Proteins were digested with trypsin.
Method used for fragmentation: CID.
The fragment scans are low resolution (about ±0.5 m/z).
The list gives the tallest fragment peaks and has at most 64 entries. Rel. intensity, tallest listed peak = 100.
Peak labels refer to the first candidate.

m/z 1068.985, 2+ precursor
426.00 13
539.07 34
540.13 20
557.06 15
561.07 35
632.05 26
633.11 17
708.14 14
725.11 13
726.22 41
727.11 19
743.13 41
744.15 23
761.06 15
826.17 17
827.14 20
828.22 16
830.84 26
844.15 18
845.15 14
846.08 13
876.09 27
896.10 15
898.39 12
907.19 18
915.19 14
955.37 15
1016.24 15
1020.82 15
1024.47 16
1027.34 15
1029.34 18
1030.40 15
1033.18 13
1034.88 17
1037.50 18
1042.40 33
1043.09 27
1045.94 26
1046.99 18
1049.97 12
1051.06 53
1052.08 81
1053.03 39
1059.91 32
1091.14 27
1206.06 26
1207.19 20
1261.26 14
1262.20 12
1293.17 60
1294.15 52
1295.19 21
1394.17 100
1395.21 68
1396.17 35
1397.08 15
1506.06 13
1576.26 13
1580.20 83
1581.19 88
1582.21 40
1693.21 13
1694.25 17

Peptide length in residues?
A total of 19 residues.

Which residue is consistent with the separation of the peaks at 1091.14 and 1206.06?
The residue mass of aspartate (D) is 115.03, which matches the gap of 114.92.

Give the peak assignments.
y5 (561.07), y6 +A (632.05), y7 +E (761.06), y8 +D (876.09), y10 +NT (1091.14), y11 +D (1206.06), y12 +S (1293.17), y13 +T (1394.17), y14 +W (1580.20), b5 (557.06), b6 +W (743.13), b7 +T (844.15), b11 (1261.26), b14 +DEA (1576.26), b4-H2O (426.00), b5-H2O (539.07), b6-H2O (725.11), b7-H2O (826.17), b7-NH3 (827.14), precursor-H2O^2 (1059.91), b6 isotope (744.15), y11 isotope (1207.19), b11 isotope (1262.20), y12 isotope (1294.15), y13 isotope (1395.21), y14 isotope (1581.19)

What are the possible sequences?
DNLTLWTSDNTDEAGDEIK (0.99)

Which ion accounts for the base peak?
m/z 1394.17 is due to y13, that is, the last 13 residues (TSDNTDEAGDEIK), charge 1+.

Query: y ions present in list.
y5, y6, y7, y8, y10, y11, y12, y13 and y14.